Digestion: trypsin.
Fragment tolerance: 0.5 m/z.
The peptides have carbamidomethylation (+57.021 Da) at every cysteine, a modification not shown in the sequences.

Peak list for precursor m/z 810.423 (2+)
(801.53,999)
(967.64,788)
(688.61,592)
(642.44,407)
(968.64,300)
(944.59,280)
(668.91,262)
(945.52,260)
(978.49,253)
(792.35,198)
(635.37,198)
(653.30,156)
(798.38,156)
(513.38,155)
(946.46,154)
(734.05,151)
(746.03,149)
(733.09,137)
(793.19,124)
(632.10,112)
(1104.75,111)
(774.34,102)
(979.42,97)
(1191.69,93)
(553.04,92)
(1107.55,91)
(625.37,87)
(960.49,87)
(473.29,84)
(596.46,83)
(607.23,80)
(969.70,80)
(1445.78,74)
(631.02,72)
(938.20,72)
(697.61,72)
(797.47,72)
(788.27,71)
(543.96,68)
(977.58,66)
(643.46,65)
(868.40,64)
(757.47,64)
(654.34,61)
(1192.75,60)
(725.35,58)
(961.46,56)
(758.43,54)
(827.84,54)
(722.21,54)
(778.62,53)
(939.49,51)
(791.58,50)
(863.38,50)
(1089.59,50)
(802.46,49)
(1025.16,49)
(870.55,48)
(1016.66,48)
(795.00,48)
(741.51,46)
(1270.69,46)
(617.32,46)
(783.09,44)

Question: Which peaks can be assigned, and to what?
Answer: y4 513.38; y5 +E 642.44; y6 +D 757.47; y7 +L 870.55; y8 +P 967.64; y9 +H 1104.75; y9^2 553.04; y10 +S 1191.69; y10^2 596.46; y11^2 +A 632.10; y12^2 +L 688.61; y13^2 +D 746.03; b6 653.30; b8 +PL 863.38; b9 +D 978.49; b10 +E 1107.55; b13 +PLK 1445.78; b6-18 635.37; b9-18 960.49; b10-18 1089.59; a6 or y5-17 625.37; precursor-18^2 801.53; y5 13C 643.46; b6 13C 654.34; b9-18 13C 961.46; y8 13C 968.64; b9 13C 979.42; y10 13C 1192.75

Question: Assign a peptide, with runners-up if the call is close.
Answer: EDLASHPLDEPLKR
Estimated confidence: very strong
Lower-ranked matches: -

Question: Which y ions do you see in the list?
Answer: y4, y5, y6, y7, y8, y9, y10, y11, y12 and y13.

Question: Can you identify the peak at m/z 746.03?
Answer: What appears at m/z 746.03 is y13^2, namely the last 13 residues (DLASHPLDEPLKR), charge 2+.

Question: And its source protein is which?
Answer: Uncharacterized protein (CHLRE_01g038850v5, A0A2K3E781), residues 250 to 263.

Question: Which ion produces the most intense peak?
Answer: The signal at m/z 801.53 corresponds to precursor-18^2, namely the whole peptide after loss of water.